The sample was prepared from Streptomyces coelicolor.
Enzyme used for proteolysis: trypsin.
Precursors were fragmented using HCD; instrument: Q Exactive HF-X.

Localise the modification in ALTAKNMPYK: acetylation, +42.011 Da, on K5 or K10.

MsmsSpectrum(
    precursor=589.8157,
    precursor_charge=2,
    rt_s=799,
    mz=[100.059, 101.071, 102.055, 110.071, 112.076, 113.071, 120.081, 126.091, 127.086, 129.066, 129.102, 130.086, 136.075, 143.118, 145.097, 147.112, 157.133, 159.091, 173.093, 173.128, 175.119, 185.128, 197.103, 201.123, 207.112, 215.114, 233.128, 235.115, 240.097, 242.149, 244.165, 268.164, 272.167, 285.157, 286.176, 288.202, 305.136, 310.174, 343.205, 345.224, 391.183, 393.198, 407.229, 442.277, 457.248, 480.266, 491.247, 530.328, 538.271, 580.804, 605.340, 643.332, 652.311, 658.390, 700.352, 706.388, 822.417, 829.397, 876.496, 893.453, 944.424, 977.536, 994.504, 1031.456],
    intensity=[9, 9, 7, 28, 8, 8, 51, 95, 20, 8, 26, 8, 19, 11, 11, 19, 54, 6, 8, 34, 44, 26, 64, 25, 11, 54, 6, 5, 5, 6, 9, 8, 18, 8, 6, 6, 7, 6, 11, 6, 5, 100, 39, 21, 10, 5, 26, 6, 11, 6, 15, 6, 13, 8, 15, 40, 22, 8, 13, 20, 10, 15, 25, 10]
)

Localization to K5 is in line with y1 at 147.112, y3 at 407.229 and y5 at 652.311; localization to K10 is not. Site = K5; peptide = ALTAK[+42.0106]NMPYK.

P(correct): 99%
Fragment ions: {"imm. K(ac)-NH3": 126.091, "y1-H2O": 129.102, "y1-NH3": 130.086, "imm. Y": 136.075, "imm. K(ac)": 143.118, "y1": 147.112, "a2": 157.133, "b2": 185.128, "b3-H2O": 268.164, "b3": 286.176, "y2": 310.174, "y3": 407.229, "y4": 538.271, "prec-H2O²⁺": 580.804, "y5": 652.311, "y6": 822.417, "y7": 893.453, "y8": 994.504}